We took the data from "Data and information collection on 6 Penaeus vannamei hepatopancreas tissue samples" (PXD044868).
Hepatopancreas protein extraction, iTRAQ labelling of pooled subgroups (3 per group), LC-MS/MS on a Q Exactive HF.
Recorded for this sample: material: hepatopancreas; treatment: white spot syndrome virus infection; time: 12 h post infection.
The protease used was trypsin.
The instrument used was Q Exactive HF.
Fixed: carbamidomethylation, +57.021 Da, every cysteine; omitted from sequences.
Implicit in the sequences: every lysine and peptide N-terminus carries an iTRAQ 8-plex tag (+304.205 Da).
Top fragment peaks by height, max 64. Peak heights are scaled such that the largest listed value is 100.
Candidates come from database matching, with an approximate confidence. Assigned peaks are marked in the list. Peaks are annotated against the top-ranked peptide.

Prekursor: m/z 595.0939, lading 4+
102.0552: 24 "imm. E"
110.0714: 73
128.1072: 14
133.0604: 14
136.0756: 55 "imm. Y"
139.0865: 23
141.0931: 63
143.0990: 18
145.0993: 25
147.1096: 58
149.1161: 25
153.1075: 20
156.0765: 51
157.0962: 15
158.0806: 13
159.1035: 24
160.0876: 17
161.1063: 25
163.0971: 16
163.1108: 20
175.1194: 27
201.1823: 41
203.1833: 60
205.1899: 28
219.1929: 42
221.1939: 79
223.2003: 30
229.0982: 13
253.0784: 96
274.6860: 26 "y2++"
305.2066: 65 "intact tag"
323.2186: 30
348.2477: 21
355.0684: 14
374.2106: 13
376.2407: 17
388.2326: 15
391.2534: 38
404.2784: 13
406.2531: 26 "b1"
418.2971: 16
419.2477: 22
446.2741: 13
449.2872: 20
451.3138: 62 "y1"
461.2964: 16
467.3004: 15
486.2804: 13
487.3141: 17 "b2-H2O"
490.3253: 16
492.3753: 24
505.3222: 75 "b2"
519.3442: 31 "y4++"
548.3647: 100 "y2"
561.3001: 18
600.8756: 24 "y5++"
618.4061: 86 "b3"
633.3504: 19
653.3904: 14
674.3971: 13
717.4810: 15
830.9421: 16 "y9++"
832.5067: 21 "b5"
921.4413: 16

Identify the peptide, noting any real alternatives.
TVLVDSEEYGKPK
Reliability: very strong, 99%
Alternatives: none found